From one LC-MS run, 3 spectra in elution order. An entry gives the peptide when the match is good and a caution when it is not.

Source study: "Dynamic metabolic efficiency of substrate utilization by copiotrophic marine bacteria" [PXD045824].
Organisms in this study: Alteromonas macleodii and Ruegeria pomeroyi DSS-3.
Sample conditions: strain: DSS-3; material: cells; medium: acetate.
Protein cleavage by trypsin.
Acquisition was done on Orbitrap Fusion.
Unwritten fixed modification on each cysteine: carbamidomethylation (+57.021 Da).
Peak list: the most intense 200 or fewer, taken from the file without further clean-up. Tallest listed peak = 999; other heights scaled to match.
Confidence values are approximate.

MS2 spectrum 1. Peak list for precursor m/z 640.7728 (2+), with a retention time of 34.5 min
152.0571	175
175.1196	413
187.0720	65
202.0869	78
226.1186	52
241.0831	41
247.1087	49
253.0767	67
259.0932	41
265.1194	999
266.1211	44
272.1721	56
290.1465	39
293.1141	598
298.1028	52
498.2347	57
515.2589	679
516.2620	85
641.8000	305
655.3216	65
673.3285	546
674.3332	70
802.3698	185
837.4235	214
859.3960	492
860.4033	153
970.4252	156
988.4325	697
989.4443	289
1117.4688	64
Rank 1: not identified

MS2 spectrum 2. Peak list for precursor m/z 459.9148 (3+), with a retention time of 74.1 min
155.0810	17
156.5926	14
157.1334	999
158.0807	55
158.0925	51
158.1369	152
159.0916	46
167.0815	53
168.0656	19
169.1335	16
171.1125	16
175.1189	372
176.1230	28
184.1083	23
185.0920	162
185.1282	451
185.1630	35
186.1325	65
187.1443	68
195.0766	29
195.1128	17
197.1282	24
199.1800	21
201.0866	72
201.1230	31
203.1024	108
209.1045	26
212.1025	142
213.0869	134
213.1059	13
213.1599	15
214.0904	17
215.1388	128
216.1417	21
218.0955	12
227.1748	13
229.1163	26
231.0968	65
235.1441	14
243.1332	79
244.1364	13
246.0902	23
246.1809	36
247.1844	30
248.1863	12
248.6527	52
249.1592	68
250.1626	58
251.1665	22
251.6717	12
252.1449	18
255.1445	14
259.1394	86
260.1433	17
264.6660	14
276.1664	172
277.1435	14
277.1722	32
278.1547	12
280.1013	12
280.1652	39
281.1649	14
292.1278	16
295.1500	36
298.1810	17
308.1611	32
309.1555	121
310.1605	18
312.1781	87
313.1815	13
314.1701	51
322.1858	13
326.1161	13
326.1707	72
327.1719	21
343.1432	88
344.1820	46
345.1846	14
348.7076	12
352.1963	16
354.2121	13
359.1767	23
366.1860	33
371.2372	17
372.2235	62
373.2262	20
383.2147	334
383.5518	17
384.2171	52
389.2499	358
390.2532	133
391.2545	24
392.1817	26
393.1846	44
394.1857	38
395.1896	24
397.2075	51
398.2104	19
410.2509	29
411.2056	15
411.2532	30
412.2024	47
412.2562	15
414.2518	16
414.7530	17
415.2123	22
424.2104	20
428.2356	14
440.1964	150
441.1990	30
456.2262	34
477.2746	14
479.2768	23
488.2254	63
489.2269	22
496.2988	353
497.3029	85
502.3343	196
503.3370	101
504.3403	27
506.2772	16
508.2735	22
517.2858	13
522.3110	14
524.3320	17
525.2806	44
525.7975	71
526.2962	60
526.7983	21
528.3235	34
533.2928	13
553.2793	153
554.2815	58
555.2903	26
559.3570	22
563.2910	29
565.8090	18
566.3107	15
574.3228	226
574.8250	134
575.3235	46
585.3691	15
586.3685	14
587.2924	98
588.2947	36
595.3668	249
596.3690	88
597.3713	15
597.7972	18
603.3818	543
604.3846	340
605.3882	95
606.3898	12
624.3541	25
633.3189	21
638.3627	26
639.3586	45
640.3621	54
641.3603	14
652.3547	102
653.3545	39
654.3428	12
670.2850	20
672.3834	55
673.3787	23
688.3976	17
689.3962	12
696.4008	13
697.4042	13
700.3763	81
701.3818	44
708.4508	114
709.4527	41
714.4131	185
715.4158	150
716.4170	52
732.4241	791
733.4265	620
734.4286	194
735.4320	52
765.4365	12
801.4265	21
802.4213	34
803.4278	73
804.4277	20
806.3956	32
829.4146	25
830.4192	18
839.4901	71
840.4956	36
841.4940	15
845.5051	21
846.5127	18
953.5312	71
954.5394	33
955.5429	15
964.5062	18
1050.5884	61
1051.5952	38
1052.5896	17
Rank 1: unidentified

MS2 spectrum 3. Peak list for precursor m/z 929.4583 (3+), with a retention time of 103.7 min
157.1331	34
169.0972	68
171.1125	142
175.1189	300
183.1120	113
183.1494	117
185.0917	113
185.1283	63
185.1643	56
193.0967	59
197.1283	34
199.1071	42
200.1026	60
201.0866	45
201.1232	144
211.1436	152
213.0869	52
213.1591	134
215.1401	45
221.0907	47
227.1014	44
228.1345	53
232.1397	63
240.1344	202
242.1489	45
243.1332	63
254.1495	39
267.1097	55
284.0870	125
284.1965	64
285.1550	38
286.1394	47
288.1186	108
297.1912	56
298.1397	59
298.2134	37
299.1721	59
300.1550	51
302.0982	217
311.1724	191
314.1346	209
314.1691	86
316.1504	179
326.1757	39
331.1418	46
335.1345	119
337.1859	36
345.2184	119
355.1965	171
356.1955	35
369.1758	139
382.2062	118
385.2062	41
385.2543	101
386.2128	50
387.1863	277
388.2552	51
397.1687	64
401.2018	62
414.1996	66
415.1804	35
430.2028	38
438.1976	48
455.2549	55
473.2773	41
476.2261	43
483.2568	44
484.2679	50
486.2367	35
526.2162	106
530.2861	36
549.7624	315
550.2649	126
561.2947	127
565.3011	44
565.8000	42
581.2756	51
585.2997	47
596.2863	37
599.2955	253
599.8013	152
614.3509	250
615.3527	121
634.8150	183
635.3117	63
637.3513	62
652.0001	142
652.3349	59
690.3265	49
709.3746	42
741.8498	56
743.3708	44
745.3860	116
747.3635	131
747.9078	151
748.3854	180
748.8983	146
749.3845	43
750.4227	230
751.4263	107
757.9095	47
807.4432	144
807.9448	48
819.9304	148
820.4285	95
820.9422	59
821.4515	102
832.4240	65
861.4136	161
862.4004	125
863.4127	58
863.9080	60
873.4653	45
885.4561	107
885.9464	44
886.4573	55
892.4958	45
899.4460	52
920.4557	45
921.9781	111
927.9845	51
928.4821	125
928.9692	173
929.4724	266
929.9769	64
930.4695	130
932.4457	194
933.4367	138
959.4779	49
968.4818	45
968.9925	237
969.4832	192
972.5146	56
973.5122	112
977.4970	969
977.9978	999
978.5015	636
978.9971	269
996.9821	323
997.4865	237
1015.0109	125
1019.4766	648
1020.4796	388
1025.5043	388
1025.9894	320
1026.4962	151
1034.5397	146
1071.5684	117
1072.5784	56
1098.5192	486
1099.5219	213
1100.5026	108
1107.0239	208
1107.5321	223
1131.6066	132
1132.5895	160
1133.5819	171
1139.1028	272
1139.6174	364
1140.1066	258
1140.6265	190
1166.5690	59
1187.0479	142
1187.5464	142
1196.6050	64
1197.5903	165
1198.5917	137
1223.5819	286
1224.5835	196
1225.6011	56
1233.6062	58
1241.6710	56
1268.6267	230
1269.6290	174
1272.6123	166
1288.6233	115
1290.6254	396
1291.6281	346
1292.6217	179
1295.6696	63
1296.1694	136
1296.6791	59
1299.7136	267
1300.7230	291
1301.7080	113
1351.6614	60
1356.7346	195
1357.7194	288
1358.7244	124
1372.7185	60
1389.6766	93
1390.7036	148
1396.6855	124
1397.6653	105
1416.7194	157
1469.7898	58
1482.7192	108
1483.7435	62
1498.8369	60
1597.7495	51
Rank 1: unidentified
Part of the spectrum fits: AASRPVNDSAEVAQVGTISANGESEIGR (3+), giving 175.1189 -> y1, 232.1397 -> y2, 386.2128 -> b4, 747.3635 -> y7, 932.4457 -> y9, 1019.4766 -> y10, 1098.5192 -> b11, 1197.5903 -> b12, 1233.6062 -> y12, 1268.6267 -> b13, 1290.6254 -> y13, 1396.6855 -> b14